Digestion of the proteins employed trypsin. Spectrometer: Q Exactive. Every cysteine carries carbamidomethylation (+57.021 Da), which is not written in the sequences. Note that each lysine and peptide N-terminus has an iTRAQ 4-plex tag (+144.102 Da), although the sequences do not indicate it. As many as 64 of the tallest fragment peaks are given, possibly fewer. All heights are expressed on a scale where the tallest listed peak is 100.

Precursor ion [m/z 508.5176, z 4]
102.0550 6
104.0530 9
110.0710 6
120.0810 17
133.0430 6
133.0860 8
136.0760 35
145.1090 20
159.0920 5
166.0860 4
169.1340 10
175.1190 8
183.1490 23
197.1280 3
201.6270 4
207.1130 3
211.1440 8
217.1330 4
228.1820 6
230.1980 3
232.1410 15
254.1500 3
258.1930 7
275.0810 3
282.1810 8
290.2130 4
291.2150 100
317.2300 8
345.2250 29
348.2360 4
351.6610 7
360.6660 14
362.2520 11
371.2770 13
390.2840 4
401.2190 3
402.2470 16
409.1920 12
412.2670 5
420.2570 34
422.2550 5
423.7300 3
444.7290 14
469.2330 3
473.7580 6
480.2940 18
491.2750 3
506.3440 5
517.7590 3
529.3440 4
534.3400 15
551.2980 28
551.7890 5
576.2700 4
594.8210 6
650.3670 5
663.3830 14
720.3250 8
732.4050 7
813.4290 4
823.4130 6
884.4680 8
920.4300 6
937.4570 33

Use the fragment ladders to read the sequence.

For precursor m/z 508.5176 and charge 4+: neutral mass 2030.041 Da.

Here is the y series, read from the C-terminus and starting from water plus a proton (19.018):
y1 291.2150: +272.1972 = K(+144.10)
y2 420.2570: +129.0420 = E
y3 551.2980: +131.0410 = M
y4 650.3670: +99.0690 = V
y5 813.4290: +163.0620 = Y
y6 884.4680: +71.0390 = A
From the last y ion up to MH+: 1146.58 = a gap that this step does not resolve

b series read N-terminus first; origin at a proton (1.007):
b1 258.1930: +257.1857 = L/I with the terminal +144.10
b2 371.2770: +113.0840 = L/I
b3 534.3400: +163.0630 = Y
b4 663.3830: +129.0430 = E
b5 823.4130: +160.0300 = C(+57.02)
b6 937.4570: +114.0440 = N

Across the two ladders, b 937.4570 to the complement of y 884.4680: 210.13 = perhaps L/I + P (order unknown)

Together the steps give LLYECN[210.13]AYVMEK, with each open stretch written as its mass. I and L are not distinguished.

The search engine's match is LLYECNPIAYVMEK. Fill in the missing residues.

Gap 210.13 -> PI (210.137)
Its calculated mass is 2030.046 Da, and the precursor gives 2030.041.

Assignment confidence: 0.99
Interpreted peaks: y1 at 291.2150, y2 at 420.2570, y3 at 551.2980, y4 at 650.3670, y5 at 813.4290, y6 at 884.4680, b1 at 258.1930, b2 at 371.2770, b3 at 534.3400, b4 at 663.3830, b5 at 823.4130, b6 at 937.4570, y2-18 at 402.2470, y2-18(2+) at 201.6270, b6-17 at 920.4300, a1 at 230.1980, a3 at 506.3440, internal PI-28 at 183.1490, internal PI at 211.1440, internal CN at 275.0810, internal PIA at 282.1810, immonium E at 102.0550, immonium M at 104.0530, immonium C(cam) at 133.0430, immonium Y at 136.0760, whole tag at 145.1090